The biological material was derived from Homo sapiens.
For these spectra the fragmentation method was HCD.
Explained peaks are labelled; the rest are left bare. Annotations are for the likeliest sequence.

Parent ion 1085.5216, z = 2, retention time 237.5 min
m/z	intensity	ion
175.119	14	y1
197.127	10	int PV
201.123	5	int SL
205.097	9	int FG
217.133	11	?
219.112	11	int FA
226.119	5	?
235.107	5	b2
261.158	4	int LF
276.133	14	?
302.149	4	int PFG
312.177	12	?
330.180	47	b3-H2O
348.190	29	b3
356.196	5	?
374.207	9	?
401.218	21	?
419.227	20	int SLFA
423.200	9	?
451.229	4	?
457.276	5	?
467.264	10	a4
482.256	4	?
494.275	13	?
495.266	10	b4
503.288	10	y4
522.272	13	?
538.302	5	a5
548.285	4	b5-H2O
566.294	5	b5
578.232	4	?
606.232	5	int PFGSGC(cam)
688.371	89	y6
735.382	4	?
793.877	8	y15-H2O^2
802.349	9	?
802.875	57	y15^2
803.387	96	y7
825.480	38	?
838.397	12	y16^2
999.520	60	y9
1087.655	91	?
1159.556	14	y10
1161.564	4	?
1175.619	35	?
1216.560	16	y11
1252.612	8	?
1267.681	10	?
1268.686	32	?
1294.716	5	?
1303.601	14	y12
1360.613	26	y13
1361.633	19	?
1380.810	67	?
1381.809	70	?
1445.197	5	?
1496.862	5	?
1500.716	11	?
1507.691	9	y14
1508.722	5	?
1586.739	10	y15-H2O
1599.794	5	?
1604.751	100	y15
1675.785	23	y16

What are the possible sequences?
FSLFAPFGSGC(cam)PVN(deam)GQSQLR
Confidence: very strong, 99%

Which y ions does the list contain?
y1, y4, y6, y7, y9, y10, y11, y12, y13, y14, y15 and y16.